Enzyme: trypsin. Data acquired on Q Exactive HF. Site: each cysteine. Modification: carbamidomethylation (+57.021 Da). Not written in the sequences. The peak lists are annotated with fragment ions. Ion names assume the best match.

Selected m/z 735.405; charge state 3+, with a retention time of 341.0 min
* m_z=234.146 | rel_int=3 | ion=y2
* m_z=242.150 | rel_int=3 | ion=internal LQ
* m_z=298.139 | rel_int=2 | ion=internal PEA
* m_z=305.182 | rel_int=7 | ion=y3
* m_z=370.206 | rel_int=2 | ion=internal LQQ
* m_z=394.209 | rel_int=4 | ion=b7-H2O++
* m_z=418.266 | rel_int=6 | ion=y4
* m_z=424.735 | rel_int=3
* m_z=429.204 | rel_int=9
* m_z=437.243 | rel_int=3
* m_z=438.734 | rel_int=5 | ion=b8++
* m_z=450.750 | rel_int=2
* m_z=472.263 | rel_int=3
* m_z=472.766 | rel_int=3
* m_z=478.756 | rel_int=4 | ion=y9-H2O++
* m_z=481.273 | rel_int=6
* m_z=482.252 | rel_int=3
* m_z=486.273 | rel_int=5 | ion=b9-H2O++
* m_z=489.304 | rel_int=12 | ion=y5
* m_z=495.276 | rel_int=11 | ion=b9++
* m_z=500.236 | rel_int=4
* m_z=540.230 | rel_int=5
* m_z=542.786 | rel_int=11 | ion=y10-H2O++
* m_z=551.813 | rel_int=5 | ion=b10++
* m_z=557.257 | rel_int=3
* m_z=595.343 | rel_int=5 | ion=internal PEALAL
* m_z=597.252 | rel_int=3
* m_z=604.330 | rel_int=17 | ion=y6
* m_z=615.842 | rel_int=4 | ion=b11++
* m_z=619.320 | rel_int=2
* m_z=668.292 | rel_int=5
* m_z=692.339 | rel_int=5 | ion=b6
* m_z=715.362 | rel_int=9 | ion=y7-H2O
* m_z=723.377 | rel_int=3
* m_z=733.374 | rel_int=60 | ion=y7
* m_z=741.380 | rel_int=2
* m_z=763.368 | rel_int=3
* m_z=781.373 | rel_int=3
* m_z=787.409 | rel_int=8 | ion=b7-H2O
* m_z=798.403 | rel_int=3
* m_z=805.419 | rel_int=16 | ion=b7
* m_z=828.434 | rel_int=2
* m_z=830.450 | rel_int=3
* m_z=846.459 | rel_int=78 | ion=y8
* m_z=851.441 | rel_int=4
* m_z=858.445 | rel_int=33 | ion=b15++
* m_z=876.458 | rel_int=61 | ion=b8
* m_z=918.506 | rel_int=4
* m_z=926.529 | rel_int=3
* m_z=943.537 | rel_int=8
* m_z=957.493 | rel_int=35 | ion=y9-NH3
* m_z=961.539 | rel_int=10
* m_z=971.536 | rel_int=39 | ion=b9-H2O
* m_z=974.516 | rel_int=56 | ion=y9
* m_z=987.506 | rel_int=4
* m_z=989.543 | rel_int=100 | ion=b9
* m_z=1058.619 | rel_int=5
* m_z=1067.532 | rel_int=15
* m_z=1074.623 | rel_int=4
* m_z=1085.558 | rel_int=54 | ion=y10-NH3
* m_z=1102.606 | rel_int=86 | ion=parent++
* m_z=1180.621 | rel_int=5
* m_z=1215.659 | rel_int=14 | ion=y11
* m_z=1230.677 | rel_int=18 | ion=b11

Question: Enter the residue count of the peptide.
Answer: The peptide has 20 residues.

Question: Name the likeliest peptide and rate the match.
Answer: {"EKHPEALALLQQIEDALASK": "99%"}

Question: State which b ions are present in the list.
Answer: b6, b7, b8, b9, b10, b11 and b15.

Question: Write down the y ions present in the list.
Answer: y2, y3, y4, y5, y6, y7, y8, y9 and y11.

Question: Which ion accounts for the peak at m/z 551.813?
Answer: m/z 551.813: b10++, the first 10 residues (EKHPEALALL), charge 2+.

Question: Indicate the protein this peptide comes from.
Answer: PCI domain-containing protein (BN1205_040520, B6KP08, Toxoplasma gondii), residues 56 to 75.